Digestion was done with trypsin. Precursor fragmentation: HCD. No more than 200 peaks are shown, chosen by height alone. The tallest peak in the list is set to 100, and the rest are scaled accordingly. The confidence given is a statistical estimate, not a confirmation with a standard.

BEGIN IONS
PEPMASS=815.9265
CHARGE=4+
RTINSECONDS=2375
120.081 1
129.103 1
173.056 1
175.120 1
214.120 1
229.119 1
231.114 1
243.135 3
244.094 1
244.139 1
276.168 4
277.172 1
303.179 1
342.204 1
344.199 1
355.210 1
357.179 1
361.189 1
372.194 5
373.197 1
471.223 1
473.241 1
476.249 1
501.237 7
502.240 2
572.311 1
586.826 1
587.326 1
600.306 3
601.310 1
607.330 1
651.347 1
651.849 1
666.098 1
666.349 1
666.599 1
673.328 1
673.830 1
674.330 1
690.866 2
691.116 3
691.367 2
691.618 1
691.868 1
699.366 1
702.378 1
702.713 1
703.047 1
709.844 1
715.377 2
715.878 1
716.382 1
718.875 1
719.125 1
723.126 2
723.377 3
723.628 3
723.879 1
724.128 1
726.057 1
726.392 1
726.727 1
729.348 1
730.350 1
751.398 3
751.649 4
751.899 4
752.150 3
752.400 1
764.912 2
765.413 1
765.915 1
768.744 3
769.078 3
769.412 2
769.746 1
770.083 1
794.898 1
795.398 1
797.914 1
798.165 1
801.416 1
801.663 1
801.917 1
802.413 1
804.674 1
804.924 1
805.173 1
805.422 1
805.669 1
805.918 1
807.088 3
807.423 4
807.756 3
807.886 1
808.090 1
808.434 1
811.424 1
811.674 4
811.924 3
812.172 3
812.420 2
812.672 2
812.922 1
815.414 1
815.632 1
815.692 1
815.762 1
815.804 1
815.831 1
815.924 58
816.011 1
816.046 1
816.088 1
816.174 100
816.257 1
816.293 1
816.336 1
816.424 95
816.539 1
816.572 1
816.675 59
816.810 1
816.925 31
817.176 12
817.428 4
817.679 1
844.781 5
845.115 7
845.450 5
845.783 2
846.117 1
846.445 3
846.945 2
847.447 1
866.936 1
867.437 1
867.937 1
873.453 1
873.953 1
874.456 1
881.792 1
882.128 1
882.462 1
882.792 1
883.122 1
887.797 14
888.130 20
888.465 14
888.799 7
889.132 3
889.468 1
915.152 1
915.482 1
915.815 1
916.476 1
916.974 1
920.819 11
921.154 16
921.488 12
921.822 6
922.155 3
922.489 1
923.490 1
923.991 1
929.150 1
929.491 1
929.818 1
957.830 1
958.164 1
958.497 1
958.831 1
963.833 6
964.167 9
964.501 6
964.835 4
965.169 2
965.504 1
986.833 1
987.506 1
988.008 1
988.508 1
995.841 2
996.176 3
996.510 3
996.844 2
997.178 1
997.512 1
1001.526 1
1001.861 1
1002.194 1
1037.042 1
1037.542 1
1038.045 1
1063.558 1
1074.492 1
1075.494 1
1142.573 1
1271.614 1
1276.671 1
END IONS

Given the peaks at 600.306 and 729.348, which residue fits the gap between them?
With a residue mass of 129.043, glutamate (E) matches the gap of 129.042.

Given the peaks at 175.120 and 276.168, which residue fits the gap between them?
Here the gap is 101.048, a match for threonine (T) with its residue mass of 101.048.

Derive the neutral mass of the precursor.
3259.677 Da. Working: subtract the proton mass 1.00728 from the m/z, then multiply by 4.

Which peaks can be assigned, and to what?
precursor^4+ = 815.924, y23^3+ isotope = 888.130, y24^3+ isotope = 921.154, y23^3+ = 887.797, y23^3+ 2nd isotope = 888.465, y24^3+ 2nd isotope = 921.488, y24^3+ = 920.819, y25^3+ isotope = 964.167, y23^3+ 3rd isotope = 888.799, y22^3+ isotope = 845.115, b4 = 501.237, y24^3+ 3rd isotope = 921.822, y25^3+ 2nd isotope = 964.501, y25^3+ = 963.833, y22^3+ = 844.781, b3 = 372.194, y22^3+ 2nd isotope = 845.450, y26^4+ isotope = 751.649, y2 = 276.168, y21^3+ isotope = 807.423, y25^3+ 3rd isotope = 964.835, precursor-NH3^4+ = 811.674, y26^4+ 2nd isotope = 751.899, b26^3+ isotope = 996.176, precursor-NH3^4+ isotope = 811.924, LE internal = 243.135, y21^3+ = 807.088, b26^3+ 2nd isotope = 996.510, y20^3+ isotope = 769.078, y20^3+ = 768.744, y25^4+ isotope = 723.377, y25^4+ 2nd isotope = 723.628, b5 = 600.306, precursor-NH3^4+ 2nd isotope = 812.172, y26^4+ = 751.398, y26^4+ 3rd isotope = 752.150, y21^3+ 2nd isotope = 807.756, precursor-NH3^4+ 3rd isotope = 812.420, y22^3+ 3rd isotope = 845.783, b26^3+ = 995.841, b4 isotope = 502.240, y20^3+ 2nd isotope = 769.412, y25^4+ = 723.126, b26^3+ 3rd isotope = 996.844, y13^2+ = 715.377, y14^2+ = 764.912, precursor-H2O^4+ = 811.424, y25^4+ 3rd isotope = 723.879, y21^3+ 3rd isotope = 808.090, a3 = 344.199, y13^2+ isotope = 715.878, b3 isotope = 373.197, b6 = 729.348, y14^2+ isotope = 765.413, y20^3+ 3rd isotope = 769.746, y4 = 476.249, b5 isotope = 601.310, y19^3+ = 726.057, y19^3+ isotope = 726.392, y26^3+ isotope = 1001.861, y11^2+ = 586.826, b14^2+ isotope = 867.437, b24^3+ 2nd isotope = 929.818, b15^2+ = 916.476, a5 = 572.311, y26^3+ = 1001.526, y12^2+ = 651.347, b14^2+ = 866.936, y13^2+ 2nd isotope = 716.382, DQ internal = 244.094, y14^2+ 2nd isotope = 765.915, a4 = 473.241, y26^3+ 2nd isotope = 1002.194, LEV internal = 342.204, LDQ internal = 357.179, y18^3+ isotope = 702.713, b6 isotope = 730.350, y11^2+ isotope = 587.326, y16^3+ = 607.330, b24^3+ isotope = 929.491, b15^2+ isotope = 916.974, a2 = 231.114, y18^3+ = 702.378, b14^2+ 2nd isotope = 867.937, EV internal = 229.119, y19^3+ 2nd isotope = 726.727, y1 = 175.120, b24^3+ = 929.150, y18^3+ 2nd isotope = 703.047, y12^2+ isotope = 651.849, LE internal isotope = 244.139, y2 isotope = 277.172, imm(F) = 120.081

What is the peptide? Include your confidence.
{"[Gln->pyro-Glu]-QFLEVELDQAREKYVQELAAVRADAETR": "confident, 99%"}